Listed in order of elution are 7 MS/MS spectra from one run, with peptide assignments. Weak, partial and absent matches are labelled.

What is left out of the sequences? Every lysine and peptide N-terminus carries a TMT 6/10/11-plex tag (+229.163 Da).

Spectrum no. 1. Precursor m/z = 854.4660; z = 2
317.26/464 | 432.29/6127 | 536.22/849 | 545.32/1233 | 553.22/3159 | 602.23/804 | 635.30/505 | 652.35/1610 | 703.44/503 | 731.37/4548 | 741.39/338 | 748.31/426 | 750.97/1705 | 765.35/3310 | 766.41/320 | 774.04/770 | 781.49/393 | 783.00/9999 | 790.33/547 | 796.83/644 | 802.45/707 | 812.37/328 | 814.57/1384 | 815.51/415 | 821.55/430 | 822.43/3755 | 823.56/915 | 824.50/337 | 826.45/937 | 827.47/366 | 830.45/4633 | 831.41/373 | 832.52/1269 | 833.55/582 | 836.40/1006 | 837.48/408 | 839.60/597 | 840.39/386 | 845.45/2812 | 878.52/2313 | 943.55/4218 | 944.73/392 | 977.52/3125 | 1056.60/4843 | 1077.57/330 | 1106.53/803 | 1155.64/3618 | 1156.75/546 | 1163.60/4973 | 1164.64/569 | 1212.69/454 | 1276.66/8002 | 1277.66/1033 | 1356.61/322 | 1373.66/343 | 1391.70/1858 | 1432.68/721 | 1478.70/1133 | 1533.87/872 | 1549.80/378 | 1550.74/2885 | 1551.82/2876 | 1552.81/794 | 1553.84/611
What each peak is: b1+ = 317.26, b2+ = 432.29, y5-NH3+ = 536.22, b3+ = 545.32, y5+ = 553.22, b4+ = 602.23, y6-NH3+ = 635.30, y6+ = 652.35, a5+ = 703.44, b5+ = 731.37, y7-NH3+ = 748.31, y7+ = 765.35, y7+ 13C = 766.41, a6+ = 802.45, b6-H2O+ = 812.37, b6+ = 830.45, b6+ 13C = 831.41, parent-H2O++ = 845.45, y8+ = 878.52, b7+ = 943.55, b7+ 13C = 944.73, y9+ = 977.52, b8+ = 1056.60, y10+ = 1106.53, b9+ = 1155.64, b9+ 13C = 1156.75, y11+ = 1163.60, y11+ 13C = 1164.64, b10+ = 1212.69, y12+ = 1276.66, y12+ 13C = 1277.66, y13-H2O+ = 1373.66, y13+ = 1391.70, b12+ = 1432.68, b13+ = 1533.87
First choice: SDIGEVILVGGM(diox)TR (85%)
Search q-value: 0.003

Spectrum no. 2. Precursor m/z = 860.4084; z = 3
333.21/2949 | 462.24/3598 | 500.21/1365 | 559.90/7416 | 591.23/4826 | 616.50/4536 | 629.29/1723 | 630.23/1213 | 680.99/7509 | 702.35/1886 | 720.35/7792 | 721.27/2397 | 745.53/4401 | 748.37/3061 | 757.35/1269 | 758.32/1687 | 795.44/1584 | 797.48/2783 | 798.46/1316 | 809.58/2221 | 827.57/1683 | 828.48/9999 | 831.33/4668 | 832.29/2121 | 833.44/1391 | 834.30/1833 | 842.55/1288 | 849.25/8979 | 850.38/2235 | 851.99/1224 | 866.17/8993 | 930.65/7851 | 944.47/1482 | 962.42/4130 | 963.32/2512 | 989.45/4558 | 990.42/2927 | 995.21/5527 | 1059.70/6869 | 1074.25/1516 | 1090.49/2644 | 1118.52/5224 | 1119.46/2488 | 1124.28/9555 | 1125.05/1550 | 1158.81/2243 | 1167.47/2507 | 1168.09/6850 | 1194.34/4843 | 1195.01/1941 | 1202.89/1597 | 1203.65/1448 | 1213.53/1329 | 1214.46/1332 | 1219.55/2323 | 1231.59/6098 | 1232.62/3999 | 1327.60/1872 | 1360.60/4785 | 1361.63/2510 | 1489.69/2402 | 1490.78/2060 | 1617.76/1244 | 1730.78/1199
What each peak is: y3+ = 333.21, y4+ = 462.24, b7++ = 559.90, y5+ = 591.23, b9++ = 680.99, y6-H2O+ = 702.35, y6+ = 720.35, y6+ 13C = 721.27, b10++ = 745.53, b4+ = 748.37, b11++ = 809.58, y7-H2O+ = 831.33, y7+ = 849.25, y7+ 13C = 850.38, b12++ = 866.17, b13++ = 930.65, y8-H2O+ = 944.47, y8+ = 962.42, y8+ 13C = 963.32, b6+ = 989.45, b6+ 13C = 990.42, b14++ = 995.21, b15++ = 1059.70, y9+ = 1090.49, b7+ = 1118.52, b7+ 13C = 1119.46, b16++ = 1124.28, b17++ = 1167.47, b18++ = 1202.89, b8-H2O+ = 1213.53, y10+ = 1219.55, b8+ = 1231.59, b8+ 13C = 1232.62, b9+ = 1360.60, b9+ 13C = 1361.63, b10+ = 1489.69, b10+ 13C = 1490.78, b11+ = 1617.76, b12+ = 1730.78
First choice: M(ox)QQN(deam)IQELEEQLEEEESAR (45%); alternatively M(ox)QQ(deam)NIQELEEQLEEEESAR (25%); alternatively M(ox)Q(deam)QNIQELEEQLEEEESAR (20%); alternatively M(ox)QQNIQ(deam)ELEEQLEEEESAR (5%)
These differ only in where the modification sits.

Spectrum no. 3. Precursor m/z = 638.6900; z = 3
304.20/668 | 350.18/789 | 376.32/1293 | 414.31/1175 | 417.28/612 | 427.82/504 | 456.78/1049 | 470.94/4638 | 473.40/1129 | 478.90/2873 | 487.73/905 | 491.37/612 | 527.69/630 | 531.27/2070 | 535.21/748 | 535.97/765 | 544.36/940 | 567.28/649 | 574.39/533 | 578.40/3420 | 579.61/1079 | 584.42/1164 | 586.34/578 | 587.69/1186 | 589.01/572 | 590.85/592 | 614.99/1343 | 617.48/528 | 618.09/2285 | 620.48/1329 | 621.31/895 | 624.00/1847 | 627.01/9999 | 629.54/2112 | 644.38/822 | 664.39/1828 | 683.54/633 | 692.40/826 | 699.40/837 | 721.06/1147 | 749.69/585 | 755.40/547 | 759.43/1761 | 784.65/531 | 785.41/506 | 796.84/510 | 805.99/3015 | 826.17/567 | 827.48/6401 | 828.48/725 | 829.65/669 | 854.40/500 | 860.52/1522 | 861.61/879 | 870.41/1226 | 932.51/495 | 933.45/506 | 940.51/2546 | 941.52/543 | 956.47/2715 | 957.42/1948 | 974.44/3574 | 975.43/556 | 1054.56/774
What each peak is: y2+ = 304.20, y3+ = 417.28, b6++ = 470.94, y8-H2O++ = 478.90, y8++ = 487.73, y4+ = 531.27, y9++ = 544.36, b8++ = 578.40, b3+ = 584.42, b9-H2O++ = 627.01, y5+ = 644.38, b10++ = 692.40, b4+ = 699.40, y6+ = 759.43, b12++ = 805.99, b5+ = 827.48, b5+ 13C = 828.48, y7+ = 860.52, y7+ 13C = 861.61, b13++ = 870.41, b6+ = 940.51, b6+ 13C = 941.52, y8-H2O+ = 956.47, y8-H2O+ 13C = 957.42, y8+ = 974.44, y8+ 13C = 975.43, b7+ = 1054.56
First choice: LQIDQINTDLNLER (99%)
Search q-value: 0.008; Specificity: one end was not made by the enzyme

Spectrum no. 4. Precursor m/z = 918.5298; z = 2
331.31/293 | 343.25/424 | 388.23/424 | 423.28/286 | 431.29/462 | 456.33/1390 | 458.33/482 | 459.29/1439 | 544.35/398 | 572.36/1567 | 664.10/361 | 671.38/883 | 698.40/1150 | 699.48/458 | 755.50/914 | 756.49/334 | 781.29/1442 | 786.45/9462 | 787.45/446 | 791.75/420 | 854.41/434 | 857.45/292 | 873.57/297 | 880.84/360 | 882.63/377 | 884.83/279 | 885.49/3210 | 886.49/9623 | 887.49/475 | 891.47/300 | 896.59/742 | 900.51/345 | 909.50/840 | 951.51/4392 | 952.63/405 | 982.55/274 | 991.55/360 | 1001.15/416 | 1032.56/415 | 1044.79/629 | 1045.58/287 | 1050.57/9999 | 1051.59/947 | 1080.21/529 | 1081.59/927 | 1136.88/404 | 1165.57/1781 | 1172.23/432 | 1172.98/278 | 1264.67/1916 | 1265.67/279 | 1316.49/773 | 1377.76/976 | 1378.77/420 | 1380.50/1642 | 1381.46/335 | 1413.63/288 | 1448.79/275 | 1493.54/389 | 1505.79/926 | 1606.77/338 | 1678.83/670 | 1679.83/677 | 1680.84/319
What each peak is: b1+ = 331.31, b2+ = 388.23, a3+ = 431.29, y4+ = 458.33, b3+ = 459.29, a4+ = 544.35, b4+ = 572.36, b5+ = 671.38, y6+ = 698.40, y6+ 13C = 699.48, y7+ = 755.50, y7+ 13C = 756.49, b6+ = 786.45, b6+ 13C = 787.45, y8+ = 854.41, a7+ = 857.45, b7+ = 885.49, parent-H2O++ = 909.50, y9+ = 951.51, y9+ 13C = 952.63, b8+ = 982.55, y10-H2O+ = 1032.56, y10+ = 1050.57, y10+ 13C = 1051.59, b9+ = 1081.59, y11+ = 1165.57, y12+ = 1264.67, y12+ 13C = 1265.67, y13+ = 1377.76, b12+ = 1378.77, y14+ = 1448.79, y15+ = 1505.79
First choice: TGAIVDVPVGE(-h2o)ELLGR (45%); alternatively TGAIVDVPVGEE(-h2o)LLGR (45%)
These differ only in where the modification sits.

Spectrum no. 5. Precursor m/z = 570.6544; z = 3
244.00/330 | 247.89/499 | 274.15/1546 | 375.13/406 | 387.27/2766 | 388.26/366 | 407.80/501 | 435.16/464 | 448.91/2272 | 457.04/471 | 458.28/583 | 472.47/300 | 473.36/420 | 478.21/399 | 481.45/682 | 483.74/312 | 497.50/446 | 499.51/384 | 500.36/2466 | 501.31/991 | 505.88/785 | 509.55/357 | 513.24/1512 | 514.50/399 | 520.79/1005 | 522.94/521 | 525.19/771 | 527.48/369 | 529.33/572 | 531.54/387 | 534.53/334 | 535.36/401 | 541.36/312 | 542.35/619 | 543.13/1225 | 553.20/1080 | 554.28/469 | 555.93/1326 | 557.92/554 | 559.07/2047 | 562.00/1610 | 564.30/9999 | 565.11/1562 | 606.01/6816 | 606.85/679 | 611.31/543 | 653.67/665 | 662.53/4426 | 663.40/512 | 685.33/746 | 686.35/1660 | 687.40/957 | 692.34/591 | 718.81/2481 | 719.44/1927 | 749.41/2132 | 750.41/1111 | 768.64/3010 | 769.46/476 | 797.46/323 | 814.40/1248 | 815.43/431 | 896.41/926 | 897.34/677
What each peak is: y2+ = 274.15, y3+ = 387.27, y3+ 13C = 388.26, y7++ = 407.80, b6++ = 448.91, y8++ = 481.45, y4+ = 500.36, b7++ = 513.24, b3+ = 529.33, parent-H2O+++ = 564.30, b9++ = 606.01, b10++ = 662.53, y6+ = 685.33, b4+ = 692.34, b11++ = 718.81, b5+ = 749.41, b5+ 13C = 750.41, b12++ = 768.64, y7+ = 814.40, y7+ 13C = 815.43, b6+ = 896.41, b6+ 13C = 897.34
First choice: LGEYGFQ(deam)NALIVR (55%); alternatively LGEYGFQN(deam)ALIVR (40%)
These differ only in where the modification sits.

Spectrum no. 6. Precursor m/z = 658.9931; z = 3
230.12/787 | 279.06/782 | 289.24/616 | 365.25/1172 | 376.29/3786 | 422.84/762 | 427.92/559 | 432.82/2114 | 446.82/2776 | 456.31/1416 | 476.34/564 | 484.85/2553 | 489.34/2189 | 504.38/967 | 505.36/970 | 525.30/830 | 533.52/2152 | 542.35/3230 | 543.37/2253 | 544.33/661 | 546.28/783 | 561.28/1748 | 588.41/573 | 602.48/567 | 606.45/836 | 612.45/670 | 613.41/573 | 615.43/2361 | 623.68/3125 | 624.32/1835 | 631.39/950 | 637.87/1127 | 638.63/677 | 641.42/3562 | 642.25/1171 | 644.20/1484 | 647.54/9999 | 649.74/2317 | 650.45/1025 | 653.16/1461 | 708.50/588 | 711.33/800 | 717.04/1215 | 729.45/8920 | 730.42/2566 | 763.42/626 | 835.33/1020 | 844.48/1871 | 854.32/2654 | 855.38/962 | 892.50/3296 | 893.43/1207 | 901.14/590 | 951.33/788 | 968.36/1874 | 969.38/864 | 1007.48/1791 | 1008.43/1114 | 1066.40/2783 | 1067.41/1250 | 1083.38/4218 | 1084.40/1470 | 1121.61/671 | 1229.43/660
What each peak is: y2+ = 289.24, y3+ = 376.29, y7++ = 427.92, b2+ = 456.31, y8++ = 484.85, b6++ = 504.38, b3-H2O+ = 525.30, y9++ = 542.35, b7++ = 561.28, y10++ = 623.68, parent-H2O+++ = 653.16, b4-H2O+ = 711.33, y11++ = 717.04, b4+ = 729.45, b4+ 13C = 730.42, y7+ = 854.32, y7+ 13C = 855.38, b5+ = 892.50, b5+ 13C = 893.43, b13++ = 901.14, y8-NH3+ = 951.33, y8+ = 968.36, y8+ 13C = 969.38, b6+ = 1007.48, b6+ 13C = 1008.43, y9-NH3+ = 1066.40, y9-NH3+ 13C = 1067.41, y9+ = 1083.38, y9+ 13C = 1084.40, b7+ = 1121.61, y10-NH3+ = 1229.43
First choice: LISWYDNE(-h2o)FGYSNR (50%); alternatively LISWYDNEFGYS(-h2o)NR (30%)
These differ only in where the modification sits.

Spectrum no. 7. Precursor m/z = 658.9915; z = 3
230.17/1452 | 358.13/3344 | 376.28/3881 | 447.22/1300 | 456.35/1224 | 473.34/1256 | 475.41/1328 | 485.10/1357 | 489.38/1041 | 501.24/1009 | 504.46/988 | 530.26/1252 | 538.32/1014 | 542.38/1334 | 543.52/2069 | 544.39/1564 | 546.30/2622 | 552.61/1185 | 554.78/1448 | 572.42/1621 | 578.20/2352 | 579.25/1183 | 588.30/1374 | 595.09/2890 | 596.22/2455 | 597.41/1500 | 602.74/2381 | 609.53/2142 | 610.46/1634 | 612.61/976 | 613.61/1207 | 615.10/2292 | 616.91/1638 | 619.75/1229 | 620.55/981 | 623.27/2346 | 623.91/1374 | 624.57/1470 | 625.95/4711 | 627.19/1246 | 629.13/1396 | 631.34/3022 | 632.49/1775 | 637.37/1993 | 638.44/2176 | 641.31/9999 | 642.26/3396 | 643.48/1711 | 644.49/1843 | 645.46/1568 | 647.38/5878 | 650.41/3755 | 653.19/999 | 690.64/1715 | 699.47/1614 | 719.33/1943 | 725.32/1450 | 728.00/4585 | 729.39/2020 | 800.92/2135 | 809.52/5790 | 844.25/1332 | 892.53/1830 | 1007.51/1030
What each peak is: nothing assigned
First choice: no confident match

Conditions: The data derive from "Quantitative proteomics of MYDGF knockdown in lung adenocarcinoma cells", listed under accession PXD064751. Sample origin: Homo sapiens. The peptides come from proteins digested with trypsin. MS2 spectra: CID, acquired on Orbitrap Fusion Lumos. Low-resolution MS/MS; allow 0.5 m/z on fragment masses.